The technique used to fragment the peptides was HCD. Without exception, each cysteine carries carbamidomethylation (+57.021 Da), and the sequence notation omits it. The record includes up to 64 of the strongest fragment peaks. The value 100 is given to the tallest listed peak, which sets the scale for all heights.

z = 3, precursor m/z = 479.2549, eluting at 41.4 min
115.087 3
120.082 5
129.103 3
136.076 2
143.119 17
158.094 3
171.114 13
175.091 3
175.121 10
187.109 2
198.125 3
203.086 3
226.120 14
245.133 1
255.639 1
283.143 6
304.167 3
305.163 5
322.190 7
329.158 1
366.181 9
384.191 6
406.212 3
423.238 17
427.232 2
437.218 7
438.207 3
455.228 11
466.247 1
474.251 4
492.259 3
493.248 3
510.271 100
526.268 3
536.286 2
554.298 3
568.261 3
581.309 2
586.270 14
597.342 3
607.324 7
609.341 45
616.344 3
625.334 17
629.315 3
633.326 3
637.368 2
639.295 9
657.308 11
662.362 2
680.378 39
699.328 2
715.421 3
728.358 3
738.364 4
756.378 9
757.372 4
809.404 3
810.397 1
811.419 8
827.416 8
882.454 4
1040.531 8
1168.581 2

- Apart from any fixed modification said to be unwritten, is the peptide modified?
  Nope.

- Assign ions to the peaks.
  y1 +R 175.121
y2 +F 322.190
y3 +T 423.238
y4 +S 510.271
y4^2+ 255.639
y5 +V 609.341
y6 +A 680.378
y7 +M 811.419
y7^2+ 406.212
y8 +A 882.454
y9^2+ +T 492.259
y10 +G 1040.531
y11 +Q 1168.581
y12^2+ +P 633.326
b2 +VA 171.114
b6 554.298
b7 +A 625.334
b8 +M 756.378
b9 +A 827.416
y1-NH3 158.094
y2-NH3 305.163
y4-NH3 493.248
y6-H2O 662.362
b6-H2O 536.286
b7-H2O 607.324
b8-H2O 738.364
b9-H2O 809.404
a2 143.119
a7 597.342
internal AM-CO 175.091
internal VS 187.109
internal PQ-CO 198.125
internal AM 203.086
internal PQ 226.120
internal PQG 283.143
internal PQGT 384.191
internal PQGTA 455.228
internal PQGTAM 586.270
F immonium 120.082

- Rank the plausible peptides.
  VAPQGTAMAVSTFR
Confidence: 0.99
Runners-up: none

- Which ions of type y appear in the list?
  y1, y2, y3, y4, y5, y6, y7, y8, y9, y10, y11 and y12.

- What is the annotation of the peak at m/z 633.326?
  Assignment for m/z 633.326: y12^2+, i.e. the last 12 residues (PQGTAMAVSTFR), charge 2+.

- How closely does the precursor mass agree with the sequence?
  Theoretical m/z 479.2503; mass error +9.7 ppm.